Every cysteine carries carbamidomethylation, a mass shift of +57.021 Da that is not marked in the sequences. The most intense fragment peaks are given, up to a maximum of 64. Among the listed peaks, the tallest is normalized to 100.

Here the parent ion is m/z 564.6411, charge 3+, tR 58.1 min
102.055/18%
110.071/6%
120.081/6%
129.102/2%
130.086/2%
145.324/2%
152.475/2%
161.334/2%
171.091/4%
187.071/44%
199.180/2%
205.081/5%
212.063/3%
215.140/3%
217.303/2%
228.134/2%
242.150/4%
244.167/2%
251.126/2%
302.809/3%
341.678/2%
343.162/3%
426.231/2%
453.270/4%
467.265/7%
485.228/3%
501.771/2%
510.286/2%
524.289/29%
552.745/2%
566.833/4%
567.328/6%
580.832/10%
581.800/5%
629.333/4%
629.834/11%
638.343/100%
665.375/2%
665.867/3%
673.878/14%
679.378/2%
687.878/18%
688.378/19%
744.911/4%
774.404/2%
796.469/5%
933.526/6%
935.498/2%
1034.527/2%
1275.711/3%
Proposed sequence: IQVRLGEHNIDVLEG (80%); LQVRLGEHNIDVLEG (20%)
I/L variants: identical fragment masses.
Neutral mass: 1690.901 Da
Fragment assignments under the best match: 638.343: b11++, 187.071: y2-H2O, 524.289: b9++, 688.378: b12++ isotope, 687.878: b12++, 102.055: imm E, 629.834: b11-NH3++, 580.832: b10++, 467.265: b8++, 933.526: b8, 110.071: imm H, 205.081: y2, 796.469: b7, 242.150: b2, 629.333: b11-H2O++, 343.162: int NID, 228.134: int QV

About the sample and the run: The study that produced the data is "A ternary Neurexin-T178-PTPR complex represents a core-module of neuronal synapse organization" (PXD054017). The study covers Mus musculus and Rattus norvegicus. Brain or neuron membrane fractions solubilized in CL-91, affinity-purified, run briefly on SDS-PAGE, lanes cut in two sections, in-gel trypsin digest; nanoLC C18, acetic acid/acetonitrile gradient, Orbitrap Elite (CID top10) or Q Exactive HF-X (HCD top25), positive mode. Proteolysis was carried out with trypsin.